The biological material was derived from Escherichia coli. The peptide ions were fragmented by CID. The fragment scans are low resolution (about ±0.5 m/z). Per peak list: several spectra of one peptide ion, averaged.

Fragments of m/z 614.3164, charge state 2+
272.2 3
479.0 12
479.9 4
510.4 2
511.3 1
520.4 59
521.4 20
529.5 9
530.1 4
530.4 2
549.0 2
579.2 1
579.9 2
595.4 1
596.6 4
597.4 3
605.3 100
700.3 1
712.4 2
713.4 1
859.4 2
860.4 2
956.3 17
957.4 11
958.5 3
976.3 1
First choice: IGTPFSDLYSK
P(correct): 99%
Mods: none
Share of listed intensity explained: 80%
Backbone bonds with an ion: 4 of 10
Protein match: Uncharacterized protein YfeY (yfeY, P76537)
Protein positions: 122-132
Species: Escherichia coli
Stretches of unproven order: I1-G2, F5-D7, L8-K11
Matched peaks:
510.4  y(4)
859.4  y(7) +FSD
956.3  y(8) +P
479.0  y(8)++
529.5  y(9)++ +T
272.2  b(3) +IGT
520.4  y(9)-H2O++
605.3  precursor-H2O++
957.4  y(8) isotope